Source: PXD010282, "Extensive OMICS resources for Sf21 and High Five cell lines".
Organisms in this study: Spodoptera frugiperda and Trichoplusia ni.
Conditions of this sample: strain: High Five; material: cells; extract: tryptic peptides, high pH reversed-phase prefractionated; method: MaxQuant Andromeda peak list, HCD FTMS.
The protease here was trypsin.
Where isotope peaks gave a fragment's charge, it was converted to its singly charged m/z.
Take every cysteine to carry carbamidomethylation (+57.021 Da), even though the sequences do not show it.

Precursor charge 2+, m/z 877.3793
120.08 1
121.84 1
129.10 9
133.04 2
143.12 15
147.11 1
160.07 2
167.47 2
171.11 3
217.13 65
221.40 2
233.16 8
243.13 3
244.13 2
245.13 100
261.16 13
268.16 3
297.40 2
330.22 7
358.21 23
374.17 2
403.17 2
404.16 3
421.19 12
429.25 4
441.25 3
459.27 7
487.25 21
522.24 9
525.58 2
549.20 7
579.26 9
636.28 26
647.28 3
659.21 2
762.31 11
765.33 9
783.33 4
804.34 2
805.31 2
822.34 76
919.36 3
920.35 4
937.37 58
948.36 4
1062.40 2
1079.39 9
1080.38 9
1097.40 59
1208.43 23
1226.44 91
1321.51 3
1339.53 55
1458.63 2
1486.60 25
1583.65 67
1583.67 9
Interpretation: AVPFIECN(+0.98)GEGGTCNK (confident, 99%)
Molecular formula: C72H112N20O27S2
Monoisotopic mass: 1752.7447 Da
Backbone bonds with an ion: 13 of 15
Taxon: Trichoplusia ni
Ions assigned:
| m/z | ion |
|---|---|
| 245.13 | PF internal |
| 1226.44 | y11 |
| 822.34 | y8 |
| 1583.65 | y14 |
| 217.13 | PF-CO internal |
| 1097.40 | y10 |
| 937.37 | y9 |
| 1339.53 | y12 |
| 636.28 | y6 |
| 1486.60 | y13 |
| 1208.43 | y11-H2O |
| 358.21 | PFI internal |
| 487.25 | PFIE internal |
| 143.12 | a2 |
| 261.16 | y2 |
| 421.19 | y3 |
| 762.31 | PFIECN(+0.98) internal |
| 1080.38 | y10-NH3 |
| 129.10 | y1-H2O |
| 579.26 | y5 |
| 522.24 | y4 |
| 1079.39 | y10-H2O |
| 549.20 | y10(2+) |
| 783.33 | y14-H2O(2+) |
| 919.36 | y9-H2O |
| 243.13 | IE internal |
| 1321.51 | y12-H2O |
| 268.16 | b3 |
| 404.16 | y3-NH3 |
| 171.11 | b2 |
| 804.34 | y8-H2O |
| 244.13 | y2-NH3 |
| 805.31 | y8-NH3 |
| 133.04 | imm C(cam) |
| 147.11 | y1 |
| 120.08 | imm F |